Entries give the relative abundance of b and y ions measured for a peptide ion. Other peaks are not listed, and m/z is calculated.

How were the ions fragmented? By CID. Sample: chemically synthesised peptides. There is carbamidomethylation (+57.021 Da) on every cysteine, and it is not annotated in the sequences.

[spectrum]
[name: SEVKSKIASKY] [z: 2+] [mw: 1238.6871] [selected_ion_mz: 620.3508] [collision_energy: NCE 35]
m/z	Intensity	Ion
529.814	999	b10++
512.313	512	y9++
796.456	216	y7
422.250	142	b8++
843.493	106	b8
924.551	96	y8
930.525	86	b9
217.082	86	b2
468.245	66	y4
397.208	52	y3
581.329	52	y5
772.456	51	b7
531.277	46	b5
462.779	43	y8++
709.424	42	y6
310.176	40	y2
316.150	37	b3
1023.620	33	y9
659.372	30	b6
444.245	15	b4
576.835	10	y10++
1058.620	10	b10
182.081	5	y1
465.766	5	b9++
291.168	1	y5++
386.732	1	b7++
330.190	1	b6++

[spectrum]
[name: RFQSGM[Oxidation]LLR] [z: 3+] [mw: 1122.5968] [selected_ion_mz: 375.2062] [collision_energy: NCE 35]
m/z	Intensity	Ion
175.119	999	y1
304.177	575	b2
401.287	383	y3
362.166	328	b6++
288.203	190	y2
288.648	190	b5++
548.323	163	y4
484.255	113	y8++
274.665	107	y4++
576.289	95	b5
303.176	89	y5++
201.147	82	y3++
346.692	79	y6++
432.235	75	b3
475.250	61	b8++
216.621	57	b3++
519.267	40	b4
410.721	33	y7++
605.344	32	y5
692.376	32	y6
260.137	31	b4++
723.324	23	b6
836.408	5	b7
820.435	4	y7

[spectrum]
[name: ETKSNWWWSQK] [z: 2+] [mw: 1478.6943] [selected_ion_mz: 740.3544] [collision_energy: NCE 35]
m/z	Intensity	Ion
675.833	999	y10++
1121.516	666	y8
625.309	543	y9++
548.283	492	y4
734.362	407	y5
362.203	317	y3
1034.484	300	y7
920.441	281	y6
1118.505	148	b8
667.302	133	b10++
1333.596	114	b10
932.426	85	b7
1249.611	56	y9
446.225	46	b4
1205.537	45	b9
275.171	43	y2
560.267	31	b5
746.347	29	b6
359.193	23	b3
1350.659	23	y10
561.262	23	y8++
603.272	8	b9++
367.685	4	y5++
231.098	3	b2

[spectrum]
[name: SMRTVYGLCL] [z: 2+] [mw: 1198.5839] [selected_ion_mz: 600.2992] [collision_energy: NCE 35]
m/z	Intensity	Ion
908.466	999	b8
534.752	928	b9++
292.133	522	y2
575.297	309	b5
738.360	295	b6
625.301	257	y5
462.238	128	y4
454.737	80	b8++
795.382	71	b7
1068.496	63	b9
375.181	63	b3
825.417	58	y7
476.229	44	b4
405.217	44	y3
981.519	43	y8
724.370	19	y6
491.263	16	y8++
219.080	7	b2
556.783	6	y9++
398.195	5	b7++
288.152	3	b5++
369.684	2	b6++
1112.559	1	y9

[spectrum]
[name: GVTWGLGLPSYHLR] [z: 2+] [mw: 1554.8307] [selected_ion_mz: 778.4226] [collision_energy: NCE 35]
m/z	Intensity	Ion
772.410	999	y6
942.516	731	y8
1112.621	289	y10
700.378	230	y12++
885.494	227	y7
1055.600	160	y9
649.854	154	y11++
614.330	62	b6
671.351	62	b7
425.262	61	y3
1381.726	48	b13
1268.642	43	b12
556.814	42	y10++
1298.700	36	y11
288.203	36	y2
588.325	35	y4
749.912	34	y13++
675.357	33	y5
691.367	28	b13++
501.246	24	b5
784.435	23	b8
1131.583	22	b11
528.303	16	y9++
881.488	12	b9
968.520	10	b10
1399.748	9	y12
258.145	9	b3
444.224	7	b4
443.251	6	y7++
634.825	4	b12++

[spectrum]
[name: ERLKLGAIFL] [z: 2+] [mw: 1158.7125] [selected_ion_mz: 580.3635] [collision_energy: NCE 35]
m/z	Intensity	Ion
515.842	999	y9++
881.557	892	b8
514.816	687	b9++
441.282	519	b8++
279.170	513	y2
768.473	369	b7
527.330	329	b4
640.414	247	b5
286.151	96	b2
697.436	95	b6
384.740	82	b7++
399.235	71	b3
874.576	65	y8
1028.625	48	b9
633.397	33	y6
392.254	33	y3
463.292	21	y4
761.492	19	y7
381.250	18	y7++
520.313	13	y5
320.711	12	b5++
349.221	9	b6++

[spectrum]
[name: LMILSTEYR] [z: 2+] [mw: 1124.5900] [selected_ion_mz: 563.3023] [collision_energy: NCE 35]
m/z	Intensity	Ion
881.473	999	y7
655.305	878	y5
768.389	757	y6
245.132	481	b2
358.216	430	b3
471.300	320	b4
338.182	178	y2
441.240	155	y7++
568.273	117	y4
467.225	92	y3
788.422	53	b7
506.760	34	y8++
1012.513	28	y8
659.380	26	b6
951.486	21	b8
175.119	14	y1
328.156	1	y5++
558.332	1	b5

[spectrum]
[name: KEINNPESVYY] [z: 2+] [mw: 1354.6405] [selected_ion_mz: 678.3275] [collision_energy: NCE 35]
m/z	Intensity	Ion
1011.511	999	b9
587.791	535	b10++
345.145	519	y2
757.340	224	y6
1174.574	172	b10
599.315	110	b5
506.259	94	b9++
825.410	84	b7
912.442	65	b8
531.245	55	y4
660.288	52	y5
871.383	30	y7
371.229	23	b3
444.213	20	y3
485.272	20	b4
985.426	19	y8
413.209	9	b7++
1098.510	8	y9
456.725	6	b8++
696.367	6	b6
300.161	5	b5++
258.145	3	b2
1227.553	1	y10
348.687	1	b6++

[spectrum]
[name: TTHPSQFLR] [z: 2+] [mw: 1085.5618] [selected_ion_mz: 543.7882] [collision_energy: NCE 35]
m/z	Intensity	Ion
747.415	999	y6
442.741	918	y7++
340.162	221	b3
374.211	65	y6++
650.362	61	y5
884.474	61	y7
912.457	33	b8
175.119	21	y1
435.271	21	y3
493.264	20	y8++
563.330	12	y4
288.203	10	y2
652.305	10	b6
203.103	9	b2
456.732	7	b8++
799.373	7	b7
524.246	6	b5
437.214	3	b4
400.190	2	b7++
219.111	1	b4++
985.521	1	y8
262.627	1	b5++
326.656	1	b6++
282.169	1	y4++

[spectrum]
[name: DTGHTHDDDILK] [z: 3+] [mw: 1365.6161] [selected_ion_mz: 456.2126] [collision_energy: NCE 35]
m/z	Intensity	Ion
575.778	999	y10++
497.678	224	b9++
554.221	118	b10++
373.281	109	y3
718.362	96	y6
547.267	88	y9++
478.738	83	y8++
488.308	76	y4
217.082	73	b2
325.138	57	b6++
610.763	50	b11++
382.652	48	b7++
603.335	48	y5
440.165	46	b8++
626.302	46	y11++
302.171	32	y5++
147.113	30	y1
855.421	28	y7
428.214	24	y7++
956.468	19	y8
411.162	18	b4
1107.434	17	b10
260.197	15	y2
994.350	14	b9
359.685	10	y6++
649.269	5	b6
512.210	4	b5
879.323	3	b8
764.296	3	b7
206.085	1	b4++
187.144	1	y3++

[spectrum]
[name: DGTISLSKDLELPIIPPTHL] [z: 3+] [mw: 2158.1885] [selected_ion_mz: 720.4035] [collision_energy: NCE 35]
m/z	Intensity	Ion
564.314	999	y5
798.448	878	b15++
444.271	817	y8++
887.535	716	y8
636.838	459	b12++
1272.668	383	b12
741.906	375	b14++
565.334	320	y10++
677.398	265	y6
580.296	178	b11++
1159.584	164	b11
685.364	163	b13++
500.813	141	y9++
790.482	86	y7
887.011	78	y16++
1030.542	24	b10
786.953	23	y14++
943.554	23	y17++
1000.619	23	y9
679.390	22	y12++
587.304	20	b6
467.261	20	y4
917.457	19	b9
282.661	18	y5++
674.336	17	b7
843.495	15	y15++
387.187	14	b4
802.430	12	b8
1014.554	12	b19++
846.975	10	b16++
274.103	9	b3
621.876	8	y11++
339.203	7	y6++
474.219	7	b5
370.208	7	y3
269.161	7	y2
515.774	6	b10++
459.232	5	b9++
1129.662	5	y10
1482.805	5	b14
1022.588	5	y19++
895.501	4	b17++
994.077	4	y18++
1595.889	4	b15
1242.746	1	y11
1369.721	1	b13

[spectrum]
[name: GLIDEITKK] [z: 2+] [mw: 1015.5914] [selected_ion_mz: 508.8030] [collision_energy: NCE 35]
m/z	Intensity	Ion
423.750	999	y7++
733.409	987	y6
846.493	576	y7
618.382	370	y5
489.340	149	y4
376.255	119	y3
171.113	104	b2
399.224	93	b4
480.292	89	y8++
742.398	63	b7
284.197	62	b3
641.350	61	b6
528.266	58	b5
275.208	45	y2
870.493	40	b8
367.208	28	y6++
147.113	21	y1
309.695	9	y5++
245.173	8	y4++
959.577	1	y8

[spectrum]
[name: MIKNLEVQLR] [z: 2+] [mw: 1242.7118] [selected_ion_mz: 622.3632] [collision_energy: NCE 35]
m/z	Intensity	Ion
500.301	999	y8++
871.500	776	y7
644.373	306	y5
757.457	299	y6
515.330	214	y4
999.595	200	y8
556.843	136	y9++
600.354	123	b5
487.270	117	b4
416.262	100	y3
729.396	77	b6
828.465	45	b7
288.203	36	y2
245.132	35	b2
1069.607	30	b9
373.227	29	b3
956.523	25	b8
1112.679	10	y9
535.307	5	b9++
175.119	4	y1
436.253	3	y7++
379.232	3	y6++
365.202	2	b6++

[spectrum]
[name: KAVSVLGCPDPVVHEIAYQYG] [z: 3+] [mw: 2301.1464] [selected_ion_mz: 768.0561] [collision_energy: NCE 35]
m/z	Intensity	Ion
1032.533	999	b19++
968.503	428	b18++
886.972	253	b17++
851.453	190	b16++
730.390	144	b14++
655.414	57	b7
852.888	50	y15++
530.225	46	y4
239.103	44	y2
367.161	44	y3
1087.533	38	y20++
695.836	37	y12++
638.322	36	y11++
514.266	33	b10++
601.262	32	y5
714.346	28	y6
598.392	17	b6
909.430	16	y16++
485.308	15	b5
661.860	14	b13++
815.444	14	b8
1027.524	13	b10
1002.480	13	y18++
612.326	12	b12++
1275.637	11	y11
1124.577	9	b11
912.497	8	b9
980.447	8	y8
843.388	8	y7
958.964	7	y17++
824.377	7	y14++
1079.516	7	y9
386.240	7	b4
299.208	6	b3
1178.584	5	y10
540.261	4	y9++
408.226	3	b8++
243.158	3	b5++
1223.645	2	b12
1390.664	2	y12
328.211	1	b7++
1322.714	1	b13